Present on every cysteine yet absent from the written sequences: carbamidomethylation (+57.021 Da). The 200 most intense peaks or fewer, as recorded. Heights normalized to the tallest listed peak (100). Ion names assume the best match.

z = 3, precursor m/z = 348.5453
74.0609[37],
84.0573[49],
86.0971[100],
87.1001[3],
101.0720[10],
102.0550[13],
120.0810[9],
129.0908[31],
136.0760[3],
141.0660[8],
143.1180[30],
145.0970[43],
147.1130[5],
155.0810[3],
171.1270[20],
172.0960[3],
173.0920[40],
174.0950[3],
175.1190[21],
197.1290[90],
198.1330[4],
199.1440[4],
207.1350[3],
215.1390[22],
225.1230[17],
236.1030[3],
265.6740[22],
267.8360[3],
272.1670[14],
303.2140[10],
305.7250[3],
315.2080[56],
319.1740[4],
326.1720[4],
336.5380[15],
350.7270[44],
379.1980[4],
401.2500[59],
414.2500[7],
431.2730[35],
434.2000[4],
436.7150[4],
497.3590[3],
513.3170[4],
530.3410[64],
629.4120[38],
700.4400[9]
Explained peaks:
  175.12 y1 +R
  303.21 y2 +K
  431.27 y3 +Q
  530.34 y4 +V
  265.67 y4^2+
  629.41 y5 +V
  315.21 y5^2+
  700.44 y6 +A
  350.73 y6^2+
  401.25 y7^2+ +T
  267.84 y7^3+
  414.25 y3-NH3
  513.32 y4-NH3
  225.12 b2-H2O
  326.17 b3-H2O
  102.06 a1
  215.14 a2
  145.10 internal TA-CO
  155.08 internal TA-H2O
  173.09 internal TA
  199.14 internal VV
  74.06 immonium T
  86.10 immonium L/I
  101.07 immonium Q
  87.10 immonium L/I M+1
  174.10 internal TA M+1
Candidate: ELTAVVQKR
Match confidence: firm
Close rivals: n/a
Elemental formula: C45H82N14O14
Precursor error: +0.6 ppm
Matched intensity: 69%
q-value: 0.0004

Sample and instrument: Sample origin: Xenopus laevis. Proteins were cut into peptides with trypsin. MS/MS acquired on Q Exactive.